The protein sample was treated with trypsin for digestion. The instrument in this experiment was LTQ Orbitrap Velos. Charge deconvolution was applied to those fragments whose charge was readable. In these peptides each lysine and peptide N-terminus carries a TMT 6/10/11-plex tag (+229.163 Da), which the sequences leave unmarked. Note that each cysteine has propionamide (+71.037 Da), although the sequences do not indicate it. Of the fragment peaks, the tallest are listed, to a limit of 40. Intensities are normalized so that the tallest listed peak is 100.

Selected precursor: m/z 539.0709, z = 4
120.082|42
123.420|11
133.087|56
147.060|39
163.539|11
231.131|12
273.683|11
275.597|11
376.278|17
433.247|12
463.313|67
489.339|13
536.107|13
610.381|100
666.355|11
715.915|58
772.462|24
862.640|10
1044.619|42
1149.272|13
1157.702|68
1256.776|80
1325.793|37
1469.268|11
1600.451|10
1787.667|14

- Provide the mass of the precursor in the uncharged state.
  2152.254 Da, the result of (m/z minus 1.00728) times 4.

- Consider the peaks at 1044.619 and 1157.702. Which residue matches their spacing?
  Peak-to-peak difference 113.083; matches leucine or isoleucine (L/I), residue mass 113.084.

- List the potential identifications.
  #1 DNKDLIVCLFSK 99%

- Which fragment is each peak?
  y3: 610.381
b7: 1256.776
b6: 1157.702
y2: 463.313
b8++: 715.915
b5: 1044.619
F immonium: 120.082
b9++: 772.462
y1: 376.278

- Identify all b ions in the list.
  b5, b6, b7, b8 and b9.